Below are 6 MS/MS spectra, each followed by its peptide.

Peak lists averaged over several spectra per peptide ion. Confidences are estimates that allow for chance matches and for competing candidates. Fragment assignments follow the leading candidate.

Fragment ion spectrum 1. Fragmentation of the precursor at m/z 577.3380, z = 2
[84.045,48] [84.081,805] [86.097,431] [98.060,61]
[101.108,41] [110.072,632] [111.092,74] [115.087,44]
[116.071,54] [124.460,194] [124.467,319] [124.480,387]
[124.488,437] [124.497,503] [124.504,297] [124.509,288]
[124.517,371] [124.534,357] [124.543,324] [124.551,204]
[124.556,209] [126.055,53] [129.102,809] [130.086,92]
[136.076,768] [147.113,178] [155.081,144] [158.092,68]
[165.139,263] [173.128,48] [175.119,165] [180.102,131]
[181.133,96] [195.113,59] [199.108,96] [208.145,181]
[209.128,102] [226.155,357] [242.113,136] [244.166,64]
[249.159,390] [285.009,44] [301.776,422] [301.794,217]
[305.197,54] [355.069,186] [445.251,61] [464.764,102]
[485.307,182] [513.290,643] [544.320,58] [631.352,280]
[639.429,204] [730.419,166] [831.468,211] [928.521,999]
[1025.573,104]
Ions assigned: {"y(1)": 175.119, "y(4)": 445.251, "y(5)": 544.320, "y(6)": 631.352, "y(7)": 730.419, "y(8)": 831.468, "y(9)": 928.521, "y(9)(2+)": 464.764, "y(10)": 1025.573, "y(10)(2+)": 513.290, "b(2)": 226.155, "y(1)-NH3": 158.092, "b(2)-H2O": 208.145, "b(2)-NH3": 209.128, "b(3)-H2O": 305.197, "a(1)": 101.108, "imm K-NH3": 84.081}
Potential peptides: {"KPPTVSVVNGR": "99%"}

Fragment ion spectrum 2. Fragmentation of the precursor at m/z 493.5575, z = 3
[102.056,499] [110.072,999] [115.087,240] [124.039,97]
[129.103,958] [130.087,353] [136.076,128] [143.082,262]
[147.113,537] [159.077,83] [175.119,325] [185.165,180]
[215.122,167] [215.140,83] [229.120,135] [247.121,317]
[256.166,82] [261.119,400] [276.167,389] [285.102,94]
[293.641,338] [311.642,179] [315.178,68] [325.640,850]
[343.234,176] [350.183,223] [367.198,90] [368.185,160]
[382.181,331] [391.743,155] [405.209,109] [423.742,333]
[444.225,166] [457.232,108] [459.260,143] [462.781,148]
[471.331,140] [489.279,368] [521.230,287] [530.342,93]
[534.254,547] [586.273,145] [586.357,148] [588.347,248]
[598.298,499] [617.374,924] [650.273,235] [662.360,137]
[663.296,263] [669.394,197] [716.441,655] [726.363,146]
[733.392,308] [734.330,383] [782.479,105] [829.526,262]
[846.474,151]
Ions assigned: {"y(1)": 175.119, "y(2)": 276.167, "y(3)": 405.209, "y(4)": 534.254, "y(5)": 663.296, "y(6)": 734.330, "b(2)": 315.178, "b(3)": 444.225, "b(5)": 598.298, "imm E": 102.056}
Potential peptides: {"KWEPGM[Oxidation]AEEETR": "99%"}

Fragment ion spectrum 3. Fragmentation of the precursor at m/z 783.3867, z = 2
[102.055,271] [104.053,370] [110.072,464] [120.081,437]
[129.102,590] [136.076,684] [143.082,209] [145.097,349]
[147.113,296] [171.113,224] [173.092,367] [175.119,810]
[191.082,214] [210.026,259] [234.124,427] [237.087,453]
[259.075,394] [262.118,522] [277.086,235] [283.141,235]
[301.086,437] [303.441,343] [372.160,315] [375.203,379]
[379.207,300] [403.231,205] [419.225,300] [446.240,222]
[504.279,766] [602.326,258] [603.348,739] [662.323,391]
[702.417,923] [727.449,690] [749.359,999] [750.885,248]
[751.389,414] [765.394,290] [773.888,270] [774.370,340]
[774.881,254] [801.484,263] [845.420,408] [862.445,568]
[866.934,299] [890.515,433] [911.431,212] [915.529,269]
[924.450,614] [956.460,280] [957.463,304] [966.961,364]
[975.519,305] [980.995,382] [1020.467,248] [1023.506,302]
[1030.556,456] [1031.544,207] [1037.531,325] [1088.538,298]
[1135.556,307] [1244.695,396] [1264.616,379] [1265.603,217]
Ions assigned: {"y(1)": 175.119, "y(3)": 403.231, "y(4)": 504.279, "y(5)": 603.348, "y(6)": 702.417, "y(7)": 801.484, "y(8)": 915.529, "y(9)": 1030.556, "y(11)": 1264.616, "b(2)": 171.113, "prec-CH4SO(2+)": 751.389, "prec-NH3(2+)": 774.881, "imm M": 104.053, "y(9) M+1": 1031.544, "y(11) M+1": 1265.603}
Potential peptides: {"LGMSM[Oxidation]DNVVVTLDR": "98%"}

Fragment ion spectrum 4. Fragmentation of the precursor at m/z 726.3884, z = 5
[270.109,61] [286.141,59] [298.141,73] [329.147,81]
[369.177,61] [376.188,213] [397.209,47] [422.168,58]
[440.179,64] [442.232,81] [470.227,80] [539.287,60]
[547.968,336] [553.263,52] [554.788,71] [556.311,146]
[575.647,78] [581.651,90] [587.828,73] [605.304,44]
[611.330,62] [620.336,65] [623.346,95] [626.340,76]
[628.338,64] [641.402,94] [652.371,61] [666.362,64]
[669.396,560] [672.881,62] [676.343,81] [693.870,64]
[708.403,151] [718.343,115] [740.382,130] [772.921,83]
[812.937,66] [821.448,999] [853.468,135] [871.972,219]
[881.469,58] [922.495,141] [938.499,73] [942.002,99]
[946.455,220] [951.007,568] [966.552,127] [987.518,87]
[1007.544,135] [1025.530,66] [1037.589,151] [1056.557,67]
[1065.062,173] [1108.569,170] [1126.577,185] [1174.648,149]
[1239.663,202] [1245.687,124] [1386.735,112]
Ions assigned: {"y(5)": 626.340, "y(6)": 740.382, "y(7)": 853.468, "y(8)": 966.552, "y(9)": 1037.589, "y(10)": 1174.648, "y(10)(2+)": 587.828, "y(11)": 1245.687, "y(11)(2+)": 623.346, "y(12)(2+)": 672.881, "y(13)(2+)": 708.403, "y(14)(2+)": 772.921, "y(15)(2+)": 821.448, "y(15)(3+)": 547.968, "y(16)(2+)": 871.972, "y(16)(3+)": 581.651, "y(17)(2+)": 922.495, "y(18)(2+)": 951.007, "y(19)(2+)": 1007.544, "y(20)(2+)": 1065.062, "b(5)": 556.311, "b(6)": 669.396, "b(8)": 881.469, "b(9)": 938.499, "b(10)": 1025.530, "b(11)": 1126.577, "b(12)": 1239.663, "b(12)(2+)": 620.336, "b(13)": 1386.735, "b(13)(2+)": 693.870, "y(15)-NH3(2+)": 812.937, "y(18)-H2O(2+)": 942.002, "y(20)-NH3(2+)": 1056.557, "b(5)-NH3": 539.287, "b(6)-NH3": 652.371, "b(11)-H2O": 1108.569, "b(11)-H2O(2+)": 554.788, "b(12)-H2O(2+)": 611.330, "a(6)": 641.402, "int(PN[Deamidated]G)": 270.109, "int(DIG)": 286.141, "int(PEA)": 298.141, "int(AEQ)": 329.147, "int(FID)": 376.188, "int(PEAV)": 397.209, "int(AEQI)": 442.232, "int(PEAVAH)": 605.304}
Potential peptides: {"KVAEQIPN[Deamidated]GSTLFIDIGTTPEAVAHALLNHSNLR": "99%"}

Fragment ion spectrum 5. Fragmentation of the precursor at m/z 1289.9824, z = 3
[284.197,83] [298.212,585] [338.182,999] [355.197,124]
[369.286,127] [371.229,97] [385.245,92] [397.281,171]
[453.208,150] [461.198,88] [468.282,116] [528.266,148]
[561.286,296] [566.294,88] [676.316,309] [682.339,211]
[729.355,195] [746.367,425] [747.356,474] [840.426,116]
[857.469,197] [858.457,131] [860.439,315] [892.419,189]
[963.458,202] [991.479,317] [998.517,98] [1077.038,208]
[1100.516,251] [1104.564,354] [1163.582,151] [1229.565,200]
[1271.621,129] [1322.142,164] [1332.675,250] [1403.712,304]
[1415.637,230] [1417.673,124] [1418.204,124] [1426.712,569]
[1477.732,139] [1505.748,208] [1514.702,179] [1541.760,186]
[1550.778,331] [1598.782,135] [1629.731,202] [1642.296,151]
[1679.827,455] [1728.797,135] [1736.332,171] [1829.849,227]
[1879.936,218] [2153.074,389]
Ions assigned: {"y(2)": 338.182, "y(3)": 453.208, "y(4)": 566.294, "y(5)": 729.355, "y(6)": 892.419, "y(7)": 963.458, "y(8)": 1100.516, "y(9)": 1229.565, "y(10)": 1415.637, "y(11)": 1514.702, "y(12)": 1629.731, "y(13)": 1728.797, "y(14)": 1829.849, "y(17)": 2153.074, "y(17)(2+)": 1077.038, "y(24)(2+)": 1426.712, "y(26)(2+)": 1505.748, "y(28)(2+)": 1598.782, "y(29)(2+)": 1642.296, "y(31)(2+)": 1736.332, "b(3)": 298.212, "b(4)": 397.281, "b(9)": 858.457, "y(24)-NH3(2+)": 1418.204, "b(11)-H2O": 998.517, "a(4)": 369.286, "int(AIV)": 284.197, "int(AIVS)": 371.229, "int(PLTTD)": 528.266}
Potential peptides: {"LAIVSTSN[Deamidated]AGTPLTTDATPLLTVDVWEHAYYIDYR": "99%"}

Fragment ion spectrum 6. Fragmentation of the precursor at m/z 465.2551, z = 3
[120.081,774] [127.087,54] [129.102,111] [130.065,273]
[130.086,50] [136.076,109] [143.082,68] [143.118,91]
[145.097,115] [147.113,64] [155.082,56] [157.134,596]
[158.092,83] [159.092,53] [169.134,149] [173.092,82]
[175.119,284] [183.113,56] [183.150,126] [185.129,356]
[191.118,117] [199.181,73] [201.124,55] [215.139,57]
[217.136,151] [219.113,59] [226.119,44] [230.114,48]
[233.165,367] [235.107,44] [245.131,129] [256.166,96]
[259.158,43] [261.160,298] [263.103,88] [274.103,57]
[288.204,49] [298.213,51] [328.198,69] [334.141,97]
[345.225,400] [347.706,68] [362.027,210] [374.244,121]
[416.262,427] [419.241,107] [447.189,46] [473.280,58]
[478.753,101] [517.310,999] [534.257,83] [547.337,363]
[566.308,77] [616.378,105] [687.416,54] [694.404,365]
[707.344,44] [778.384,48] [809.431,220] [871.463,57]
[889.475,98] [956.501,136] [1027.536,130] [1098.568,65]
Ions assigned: {"y(1)": 175.119, "y(2)": 288.204, "y(3)": 345.225, "y(4)": 416.262, "y(5)": 517.310, "y(5)(2+)": 259.158, "y(6)": 616.378, "y(7)": 687.416, "y(9)": 889.475, "b(2)": 261.160, "b(3)": 374.244, "b(6)": 707.344, "b(7)": 778.384, "y(1)-NH3": 158.092, "y(3)-NH3": 328.198, "y(9)-H2O": 871.463, "a(2)": 233.165, "int(TA-CO)": 145.097, "int(TA-H2O)": 155.082, "int(TA)": 173.092, "int(VT-H2O)": 183.113, "int(VT)": 201.124, "int(LM-CO)": 217.136, "int(TAG)": 230.114, "int(LM)": 245.131, "int(SDA)": 274.103, "int(LMSD)": 447.189, "imm F": 120.081}
Potential peptides: {"LFLMSDAVTAGLR": "99%"}

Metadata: The sample is from Escherichia coli. MS2 fragmentation method: HCD.